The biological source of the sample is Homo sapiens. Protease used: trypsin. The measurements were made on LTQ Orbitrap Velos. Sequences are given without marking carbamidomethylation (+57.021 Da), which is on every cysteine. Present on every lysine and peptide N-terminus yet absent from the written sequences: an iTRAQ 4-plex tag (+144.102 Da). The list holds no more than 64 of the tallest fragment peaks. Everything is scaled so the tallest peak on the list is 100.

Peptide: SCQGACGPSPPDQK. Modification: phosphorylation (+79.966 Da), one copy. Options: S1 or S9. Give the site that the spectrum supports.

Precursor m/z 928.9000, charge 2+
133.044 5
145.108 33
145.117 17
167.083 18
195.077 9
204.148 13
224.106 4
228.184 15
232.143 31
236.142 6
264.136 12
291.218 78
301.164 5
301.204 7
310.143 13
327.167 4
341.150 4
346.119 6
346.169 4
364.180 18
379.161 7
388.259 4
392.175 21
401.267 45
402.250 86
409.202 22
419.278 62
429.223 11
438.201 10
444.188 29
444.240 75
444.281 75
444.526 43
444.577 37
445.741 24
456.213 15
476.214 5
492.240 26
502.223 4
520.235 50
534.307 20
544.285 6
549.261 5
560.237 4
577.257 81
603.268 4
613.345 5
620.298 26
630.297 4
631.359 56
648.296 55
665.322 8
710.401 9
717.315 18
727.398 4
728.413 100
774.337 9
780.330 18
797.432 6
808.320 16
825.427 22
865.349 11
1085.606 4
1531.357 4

ion(s): b3 at 520.235, b4 at 577.257 and b5 at 648.296 | fits: S9 | does not fit: S1. site: S9 | peptide: SCQGACGPS(+79.97)PPDQK.

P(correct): 99%
Peak annotations: 291.218: y1, 419.278: y2, 534.307: y3, 631.359: y4, 728.413: y5, 232.143: b1, 392.175: b2, 520.235: b3, 577.257: b4, 648.296: b5, 808.320: b6, 865.349: b7, 401.267: y2-18, 402.250: y2-17, 613.345: y4-18, 710.401: y5-18, 797.432: y6-98, 502.223: b3-18, 204.148: a1, 364.180: a2, 492.240: a3, 549.261: a4, 620.298: a5, 780.330: a6, 310.143: internal PPD, 341.150: internal PDQ, 346.119: internal CQG, 438.201: internal PPDQ, 133.044: Imm-C(cam)